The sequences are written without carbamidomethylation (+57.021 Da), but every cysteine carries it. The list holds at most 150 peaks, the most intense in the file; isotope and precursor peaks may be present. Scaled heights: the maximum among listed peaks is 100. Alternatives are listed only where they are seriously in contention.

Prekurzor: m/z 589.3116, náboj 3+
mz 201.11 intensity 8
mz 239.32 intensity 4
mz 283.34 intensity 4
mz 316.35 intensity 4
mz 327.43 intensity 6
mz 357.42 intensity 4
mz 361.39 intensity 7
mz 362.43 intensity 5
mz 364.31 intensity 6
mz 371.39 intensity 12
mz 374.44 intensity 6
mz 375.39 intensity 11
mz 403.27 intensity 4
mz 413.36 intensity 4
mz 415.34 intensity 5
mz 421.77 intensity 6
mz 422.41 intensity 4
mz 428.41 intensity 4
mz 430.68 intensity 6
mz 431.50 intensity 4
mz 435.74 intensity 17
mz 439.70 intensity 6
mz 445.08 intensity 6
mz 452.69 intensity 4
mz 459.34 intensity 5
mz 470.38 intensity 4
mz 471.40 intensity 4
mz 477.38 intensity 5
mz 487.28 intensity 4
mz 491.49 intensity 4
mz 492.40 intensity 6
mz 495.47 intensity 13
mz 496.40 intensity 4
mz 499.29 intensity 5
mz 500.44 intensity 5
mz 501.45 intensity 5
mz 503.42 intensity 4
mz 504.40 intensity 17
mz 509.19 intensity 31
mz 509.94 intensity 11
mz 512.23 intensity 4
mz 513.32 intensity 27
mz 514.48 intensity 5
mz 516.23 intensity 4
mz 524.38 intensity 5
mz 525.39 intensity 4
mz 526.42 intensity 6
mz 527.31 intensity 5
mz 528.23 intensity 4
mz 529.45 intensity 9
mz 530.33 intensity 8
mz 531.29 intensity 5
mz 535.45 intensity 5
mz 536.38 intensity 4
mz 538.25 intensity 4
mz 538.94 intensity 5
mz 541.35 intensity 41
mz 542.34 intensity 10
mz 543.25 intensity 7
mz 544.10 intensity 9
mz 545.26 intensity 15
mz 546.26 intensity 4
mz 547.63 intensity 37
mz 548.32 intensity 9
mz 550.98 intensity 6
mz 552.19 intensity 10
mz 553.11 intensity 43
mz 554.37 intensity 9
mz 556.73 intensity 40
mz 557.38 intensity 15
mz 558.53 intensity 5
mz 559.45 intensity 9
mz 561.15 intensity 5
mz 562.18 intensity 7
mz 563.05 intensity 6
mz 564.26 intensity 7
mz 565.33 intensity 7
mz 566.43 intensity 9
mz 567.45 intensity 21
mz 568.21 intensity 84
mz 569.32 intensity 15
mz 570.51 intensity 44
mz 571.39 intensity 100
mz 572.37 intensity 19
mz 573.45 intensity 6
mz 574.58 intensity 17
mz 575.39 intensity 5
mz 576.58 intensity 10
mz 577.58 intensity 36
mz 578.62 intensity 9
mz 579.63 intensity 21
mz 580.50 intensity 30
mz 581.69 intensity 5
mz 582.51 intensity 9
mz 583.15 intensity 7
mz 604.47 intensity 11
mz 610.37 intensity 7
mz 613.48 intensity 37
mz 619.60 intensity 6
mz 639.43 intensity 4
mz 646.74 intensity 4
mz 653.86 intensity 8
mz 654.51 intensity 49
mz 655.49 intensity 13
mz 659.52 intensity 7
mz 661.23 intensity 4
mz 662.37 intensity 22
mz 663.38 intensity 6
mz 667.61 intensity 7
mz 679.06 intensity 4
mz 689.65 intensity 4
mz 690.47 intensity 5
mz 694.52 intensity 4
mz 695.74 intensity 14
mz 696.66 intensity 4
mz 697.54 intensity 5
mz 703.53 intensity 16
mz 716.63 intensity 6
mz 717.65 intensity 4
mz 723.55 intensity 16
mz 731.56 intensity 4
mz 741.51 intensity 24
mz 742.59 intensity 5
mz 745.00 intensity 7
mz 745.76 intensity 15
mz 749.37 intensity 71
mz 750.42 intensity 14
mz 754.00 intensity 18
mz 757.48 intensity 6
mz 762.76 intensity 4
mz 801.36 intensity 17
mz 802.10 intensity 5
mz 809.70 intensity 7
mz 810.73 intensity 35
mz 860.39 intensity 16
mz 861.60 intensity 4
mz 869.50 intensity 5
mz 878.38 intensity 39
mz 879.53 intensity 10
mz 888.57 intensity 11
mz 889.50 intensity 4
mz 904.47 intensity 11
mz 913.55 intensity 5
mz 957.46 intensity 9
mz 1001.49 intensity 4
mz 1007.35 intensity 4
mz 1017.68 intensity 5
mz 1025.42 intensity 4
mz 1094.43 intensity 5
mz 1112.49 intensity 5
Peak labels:
* 371.39 = b7^2+
* 375.39 = y7^2+
* 504.40 = y9-H2O^2+
* 509.19 = b9^2+
* 513.32 = y9^2+
* 541.35 = b5
* 542.34 = b5 isotope
* 553.11 = b10^2+
* 556.73 = y10^2+
* 604.47 = y11-H2O^2+
* 613.48 = y11^2+
* 654.51 = b6
* 655.49 = b6 isotope
* 662.37 = y6
* 663.38 = y6 isotope
* 703.53 = b13^2+
* 723.55 = b7-H2O
* 741.51 = b7
* 742.59 = b7 isotope
* 749.37 = y7
* 750.42 = y7 isotope
* 754.00 = b14^2+
* 810.73 = b15^2+
* 860.39 = y8-H2O
* 878.38 = y8
* 879.53 = y8 isotope
* 888.57 = b8
* 889.50 = b8 isotope
* 1017.68 = b9
* 1025.42 = y9
* 1112.49 = y10
What it could be:
1. KDIALISFESDDATIK: 99%
PTMs: none | Formula: C78H128N18O28 | Theoretical neutral mass: 1764.9145 Da | Intensity explained: 37% | Backbone bonds with an ion: 9 of 15 | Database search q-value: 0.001 | Protein match: Periplasmic serine protease DO (BB_0104, O51131) | Residues: 148-163 | Protein's organism: Borreliella burgdorferi | Residues the ladder does not order: K1-L5, D11-A13

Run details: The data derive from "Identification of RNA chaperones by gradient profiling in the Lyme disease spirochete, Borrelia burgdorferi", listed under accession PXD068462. Organism of origin: Borreliella burgdorferi. Cell lysate separated on 10-40% glycerol gradient into 20 fractions; filter-aided SDS/urea digestion with trypsin, C18 desalting; nanoAcquity BEH C18 nanoLC, LTQ Orbitrap Velos, top-10 data-dependent CID, label-free. Conditions of this sample: run type: fraction series; strain: B31-5A4; material: cell lysate; medium: BSK-II medium; extract: glycerol gradient 10-40% fraction; fraction: fraction 7. enzyme=trypsin. Precursors were fragmented using CID; instrument: LTQ Orbitrap Velos. The fragment scans are low resolution (about ±0.5 m/z).